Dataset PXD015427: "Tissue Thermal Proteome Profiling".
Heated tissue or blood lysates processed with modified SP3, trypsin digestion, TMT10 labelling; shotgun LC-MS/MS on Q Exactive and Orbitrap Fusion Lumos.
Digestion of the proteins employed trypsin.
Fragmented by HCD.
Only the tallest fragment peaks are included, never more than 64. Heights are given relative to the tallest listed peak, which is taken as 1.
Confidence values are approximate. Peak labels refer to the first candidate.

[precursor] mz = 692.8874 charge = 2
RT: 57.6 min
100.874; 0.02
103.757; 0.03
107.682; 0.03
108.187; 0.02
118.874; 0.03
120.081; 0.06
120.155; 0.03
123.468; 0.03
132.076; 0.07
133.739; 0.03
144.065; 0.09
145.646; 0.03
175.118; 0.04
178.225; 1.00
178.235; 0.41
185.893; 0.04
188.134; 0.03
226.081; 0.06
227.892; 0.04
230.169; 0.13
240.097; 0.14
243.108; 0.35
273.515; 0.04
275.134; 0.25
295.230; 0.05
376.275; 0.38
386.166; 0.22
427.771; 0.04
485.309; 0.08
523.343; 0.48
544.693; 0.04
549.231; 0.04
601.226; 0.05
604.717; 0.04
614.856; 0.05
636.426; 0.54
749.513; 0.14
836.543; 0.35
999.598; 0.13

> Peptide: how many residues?
Number of residues: 9.

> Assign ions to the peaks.
376.275: y1 +K(tmt)
523.343: y2 +F
636.426: y3 +L
749.513: y4 +I
836.543: y5 +S
999.598: y6 +Y
144.065: b1 +(ac)-T
386.166: b3 +NQ
549.231: b4 +Y
240.097: b2-H2O
243.108: int(NQ)
120.081: imm. F
230.169: whole tag

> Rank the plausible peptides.
1) (ac)-TNQYSILFK(tmt) (99%)

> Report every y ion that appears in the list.
y1, y2, y3, y4, y5 and y6.

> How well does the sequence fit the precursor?
+0.1 ppm, based on a calculated m/z of 692.8873.